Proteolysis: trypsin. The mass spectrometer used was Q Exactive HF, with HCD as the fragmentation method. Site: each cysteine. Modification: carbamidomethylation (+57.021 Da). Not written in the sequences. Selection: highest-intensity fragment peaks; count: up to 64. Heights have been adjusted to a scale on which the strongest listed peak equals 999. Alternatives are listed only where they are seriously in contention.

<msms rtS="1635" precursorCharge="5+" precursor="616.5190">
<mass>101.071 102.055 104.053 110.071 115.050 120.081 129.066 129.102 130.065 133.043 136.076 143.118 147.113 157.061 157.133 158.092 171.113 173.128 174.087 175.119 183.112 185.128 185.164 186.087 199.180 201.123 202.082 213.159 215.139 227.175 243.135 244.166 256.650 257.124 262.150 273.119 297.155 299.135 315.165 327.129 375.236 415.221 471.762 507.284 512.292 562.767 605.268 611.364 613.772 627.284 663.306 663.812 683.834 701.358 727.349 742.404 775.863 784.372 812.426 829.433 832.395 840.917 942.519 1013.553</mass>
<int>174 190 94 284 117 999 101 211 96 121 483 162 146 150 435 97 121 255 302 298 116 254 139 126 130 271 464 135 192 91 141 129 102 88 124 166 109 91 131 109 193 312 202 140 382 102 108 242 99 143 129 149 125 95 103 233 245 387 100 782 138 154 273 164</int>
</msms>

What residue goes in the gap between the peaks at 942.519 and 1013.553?
The two peaks differ by 71.034; this matches alanine (A), residue mass 71.037.

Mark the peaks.
- 175.12: y1
- 262.15: y2
- 375.24: y3
- 512.29: y4
- 256.65: y4++
- 611.36: y5
- 742.40: y6
- 829.43: y7
- 415.22: y7++
- 942.52: y8
- 471.76: y8++
- 1013.55: y9
- 507.28: y9++
- 202.08: b2
- 315.17: b3
- 613.77: b11++
- 663.31: b12++
- 784.37: b14++
- 840.92: b15++
- 158.09: y1-NH3
- 812.43: y15-NH3++
- 297.16: b3-H2O
- 775.86: b14-NH3++
- 832.40: b15-NH3++
- 174.09: a2
- 157.13: int(AI-CO)
- 173.13: int(SL-CO)
- 183.11: int(SL-H2O)
- 185.13: int(AI)
- 185.16: int(VL-CO)
- 186.09: int(NA)
- 199.18: int(LL-CO)
- 201.12: int(SL)
- 213.16: int(VL)
- 215.14: int(LE-CO)
- 227.18: int(LL)
- 243.14: int(LE)
- 257.12: int(NAA)
- 273.12: int(SNA)
- 102.06: immonium E
- 104.05: immonium M
- 110.07: immonium H
- 663.81: b12++ isotope

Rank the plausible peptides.
NSLDSVSDRDHVLELLSNAAISMVHLSR (99%)

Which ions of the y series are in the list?
y1, y2, y3, y4, y5, y6, y7, y8 and y9.

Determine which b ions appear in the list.
b2, b3, b11, b12, b14 and b15.